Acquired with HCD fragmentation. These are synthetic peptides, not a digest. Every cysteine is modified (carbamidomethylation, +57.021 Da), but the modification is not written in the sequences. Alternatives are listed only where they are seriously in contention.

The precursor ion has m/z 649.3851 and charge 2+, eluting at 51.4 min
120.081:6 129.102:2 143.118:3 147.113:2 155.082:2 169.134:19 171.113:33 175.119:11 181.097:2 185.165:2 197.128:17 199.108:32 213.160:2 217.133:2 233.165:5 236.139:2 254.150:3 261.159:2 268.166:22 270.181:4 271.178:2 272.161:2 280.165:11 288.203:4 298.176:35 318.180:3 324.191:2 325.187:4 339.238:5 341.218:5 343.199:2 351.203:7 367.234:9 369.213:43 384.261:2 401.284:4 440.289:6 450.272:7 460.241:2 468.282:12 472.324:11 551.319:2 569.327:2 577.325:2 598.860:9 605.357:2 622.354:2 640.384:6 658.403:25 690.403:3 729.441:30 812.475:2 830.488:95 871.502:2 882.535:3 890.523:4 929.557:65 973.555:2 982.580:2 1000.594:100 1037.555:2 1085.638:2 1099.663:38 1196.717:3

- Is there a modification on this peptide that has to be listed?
  No reportable modification.

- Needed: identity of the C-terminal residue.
  Arginine, symbol R.

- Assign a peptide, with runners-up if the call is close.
  1. TPVAVTAWALLR (prob. 0.99)

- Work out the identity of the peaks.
  m/z 175.119: y(1)
m/z 288.203: y(2)
m/z 401.284: y(3)
m/z 472.324: y(4)
m/z 658.403: y(5)
m/z 729.441: y(6)
m/z 830.488: y(7)
m/z 929.557: y(8)
m/z 1000.594: y(9)
m/z 1099.663: y(10)
m/z 1196.717: y(11)
m/z 598.860: y(11)(2+)
m/z 199.108: b(2)
m/z 298.176: b(3)
m/z 369.213: b(4)
m/z 468.282: b(5)
m/z 569.327: b(6)
m/z 271.178: y(2)-NH3
m/z 384.261: y(3)-NH3
m/z 812.475: y(7)-H2O
m/z 982.580: y(9)-H2O
m/z 181.097: b(2)-H2O
m/z 280.165: b(3)-H2O
m/z 351.203: b(4)-H2O
m/z 450.272: b(5)-H2O
m/z 551.319: b(6)-H2O
m/z 622.354: b(7)-H2O
m/z 171.113: a(2)
m/z 270.181: a(3)
m/z 341.218: a(4)
m/z 440.289: a(5)
m/z 640.384: parent-H2O(2+)
m/z 169.134: int. PV-CO
m/z 197.128: int. PV
m/z 254.150: int. AVT-H2O
m/z 268.166: int. PVA
m/z 272.161: int. AVT
m/z 343.199: int. AVTA
m/z 367.234: int. PVAV

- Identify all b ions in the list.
  b2, b3, b4, b5 and b6.

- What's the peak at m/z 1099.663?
  m/z 1099.663 corresponds to y(10), i.e. the last 10 residues (VAVTAWALLR), charge 1+.